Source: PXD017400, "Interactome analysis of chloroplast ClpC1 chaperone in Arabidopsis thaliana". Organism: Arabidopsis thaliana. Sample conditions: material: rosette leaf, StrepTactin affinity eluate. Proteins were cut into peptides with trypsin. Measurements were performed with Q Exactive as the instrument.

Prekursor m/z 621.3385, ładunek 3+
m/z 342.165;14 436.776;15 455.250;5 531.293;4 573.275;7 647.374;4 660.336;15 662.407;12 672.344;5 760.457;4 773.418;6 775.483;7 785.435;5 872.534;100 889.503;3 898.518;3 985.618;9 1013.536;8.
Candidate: KYIELLEAEIEELNR 90%
Mods: none
Calculated monoisotopic mass: 1860.9833 Da
Mass error: +5.6 ppm
Share of listed intensity explained: 16%
Backbone bonds with an ion: 6 of 14
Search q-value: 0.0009
Measured neutral mass: 1860.994 Da
Residues the ladder does not order: K1-L5, A8-E9, E12-R15
Annotated peaks: 531.293 y4, 647.374 b5, 660.336 y5, 760.457 b6, 773.418 y6, 889.503 b7